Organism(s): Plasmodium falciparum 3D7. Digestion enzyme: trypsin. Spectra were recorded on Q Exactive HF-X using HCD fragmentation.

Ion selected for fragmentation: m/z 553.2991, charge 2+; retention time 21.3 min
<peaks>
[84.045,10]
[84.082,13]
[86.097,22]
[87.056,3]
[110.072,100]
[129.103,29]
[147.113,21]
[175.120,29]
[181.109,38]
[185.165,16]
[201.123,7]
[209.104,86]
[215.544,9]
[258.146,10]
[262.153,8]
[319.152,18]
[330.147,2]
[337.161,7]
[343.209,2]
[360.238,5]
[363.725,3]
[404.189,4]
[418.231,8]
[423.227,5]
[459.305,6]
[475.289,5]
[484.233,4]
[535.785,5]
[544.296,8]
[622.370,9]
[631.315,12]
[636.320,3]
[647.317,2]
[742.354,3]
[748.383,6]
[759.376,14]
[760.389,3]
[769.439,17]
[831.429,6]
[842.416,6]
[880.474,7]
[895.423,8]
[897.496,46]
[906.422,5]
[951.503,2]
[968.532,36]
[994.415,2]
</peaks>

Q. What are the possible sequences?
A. HAQFYVGKR (prob. 99%)

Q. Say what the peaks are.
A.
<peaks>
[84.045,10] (Imm-Q-NH3)
[84.082,13] (Imm-K-NH3)
[86.097,22] (?)
[87.056,3] (?)
[110.072,100] (Imm-H)
[129.103,29] (?)
[147.113,21] (?)
[175.120,29] (y1)
[181.109,38] (a2)
[185.165,16] (?)
[201.123,7] (?)
[209.104,86] (b2)
[215.544,9] (?)
[258.146,10] (?)
[262.153,8] (?)
[319.152,18] (b3-H2O)
[330.147,2] (?)
[337.161,7] (b3)
[343.209,2] (y3-NH3)
[360.238,5] (y3)
[363.725,3] (?)
[404.189,4] (?)
[418.231,8] (?)
[423.227,5] (?)
[459.305,6] (y4)
[475.289,5] (?)
[484.233,4] (b4)
[535.785,5] (?)
[544.296,8] (p-H2O++)
[622.370,9] (y5)
[631.315,12] (?)
[636.320,3] (?)
[647.317,2] (?)
[742.354,3] (?)
[748.383,6] (?)
[759.376,14] (?)
[760.389,3] (?)
[769.439,17] (y6)
[831.429,6] (?)
[842.416,6] (?)
[880.474,7] (y7-NH3)
[895.423,8] (?)
[897.496,46] (y7)
[906.422,5] (?)
[951.503,2] (y8-NH3)
[968.532,36] (y8)
[994.415,2] (?)
</peaks>

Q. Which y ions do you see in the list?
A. y1, y3, y4, y5, y6, y7 and y8.

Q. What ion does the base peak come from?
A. m/z 110.072 corresponds to Imm-H, i.e. the immonium ion of histidine.

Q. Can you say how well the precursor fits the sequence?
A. The deviation from the calculated m/z of 553.2987 is +0.7 ppm.